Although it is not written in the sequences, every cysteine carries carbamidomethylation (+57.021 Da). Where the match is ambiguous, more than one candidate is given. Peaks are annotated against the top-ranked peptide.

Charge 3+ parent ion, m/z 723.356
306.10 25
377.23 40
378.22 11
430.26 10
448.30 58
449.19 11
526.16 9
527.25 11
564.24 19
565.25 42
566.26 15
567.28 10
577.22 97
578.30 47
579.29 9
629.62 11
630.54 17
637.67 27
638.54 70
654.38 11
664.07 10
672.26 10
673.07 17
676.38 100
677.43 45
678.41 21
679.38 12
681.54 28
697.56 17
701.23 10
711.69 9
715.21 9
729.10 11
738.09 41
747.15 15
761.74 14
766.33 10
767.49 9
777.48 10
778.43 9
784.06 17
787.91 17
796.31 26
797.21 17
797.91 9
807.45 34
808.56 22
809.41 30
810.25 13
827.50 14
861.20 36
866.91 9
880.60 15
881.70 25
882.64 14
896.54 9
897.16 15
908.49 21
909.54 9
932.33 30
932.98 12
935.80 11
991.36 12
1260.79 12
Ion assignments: 306.10 = y2; 377.23 = y3; 448.30 = y4; 577.22 = y5; 676.38 = y6; 807.45 = y7; 908.49 = y8; 681.54 = b12++; 747.15 = b13++; 861.20 = b15++; 896.54 = b16++; 430.26 = y4-H2O; 565.25 = b10-H2O++; 738.09 = b13-H2O++; 827.50 = a8; 378.22 = y3 13C; 449.19 = y4 13C; 578.30 = y5 13C; 677.43 = y6 13C; 808.56 = y7 13C; 909.54 = y8 13C
First choice: STSLLTDHYELTMVEAAMR 0.90
Backbone bonds with an ion: 7 of 18; Precursor neutral mass: 2167.046 Da

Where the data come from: Sample from Cutibacterium granulosum DSM 20700. The protease here was trypsin. How were the spectra acquired? On Orbitrap Fusion Lumos, using CID. The fragment scans are low resolution (about ±0.5 m/z).